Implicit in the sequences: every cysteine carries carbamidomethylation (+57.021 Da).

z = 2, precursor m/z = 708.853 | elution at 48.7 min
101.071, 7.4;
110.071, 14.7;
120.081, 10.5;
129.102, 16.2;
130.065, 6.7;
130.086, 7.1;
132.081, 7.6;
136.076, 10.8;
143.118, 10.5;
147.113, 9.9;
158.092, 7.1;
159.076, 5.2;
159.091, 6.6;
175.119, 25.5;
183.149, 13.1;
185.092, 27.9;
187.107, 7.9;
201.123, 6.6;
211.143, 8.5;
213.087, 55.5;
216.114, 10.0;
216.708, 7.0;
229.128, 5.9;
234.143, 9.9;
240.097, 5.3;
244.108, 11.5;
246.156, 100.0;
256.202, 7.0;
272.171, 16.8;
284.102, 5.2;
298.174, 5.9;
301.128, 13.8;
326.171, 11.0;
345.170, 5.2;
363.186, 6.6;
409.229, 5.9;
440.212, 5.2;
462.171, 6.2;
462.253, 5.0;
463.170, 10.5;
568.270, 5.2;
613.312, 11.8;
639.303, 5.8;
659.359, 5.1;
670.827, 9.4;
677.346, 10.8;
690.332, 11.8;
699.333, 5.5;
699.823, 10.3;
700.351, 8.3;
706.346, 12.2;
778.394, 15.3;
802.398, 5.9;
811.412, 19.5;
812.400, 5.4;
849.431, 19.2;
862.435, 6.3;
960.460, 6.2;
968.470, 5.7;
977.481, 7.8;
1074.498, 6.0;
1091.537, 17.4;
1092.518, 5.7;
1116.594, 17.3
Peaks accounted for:
  147.11 y1
  234.14 y2
  363.19 y3
  462.25 y4
  677.35 y6
  778.39 y7
  849.43 y8
  977.48 y9
  1091.54 y10
  213.09 b2
  326.17 b3
  440.21 b4
  568.27 b5
  639.30 b6
  129.10 y1-H2O
  130.09 y1-NH3
  345.17 y3-H2O
  960.46 y9-NH3
  1074.50 y10-NH3
  185.09 a2
  298.17 a3
  101.07 immonium Q
Candidate: [Delta:H(2)C(2)]-DALNQATSQVESK
Match confidence: fairly confident, 85%
Mods: an acetaldehyde adduct on the N-terminus
Calculated monoisotopic mass: 1415.6892 Da
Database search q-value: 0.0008
Order taken from the database: D1-A2, S8-Q9

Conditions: Taxon: Mus musculus. Recorded for this sample: strain: C57BL/6; material: jejunum enterocytes. The peptides come from proteins digested with trypsin. Fragmentation: HCD.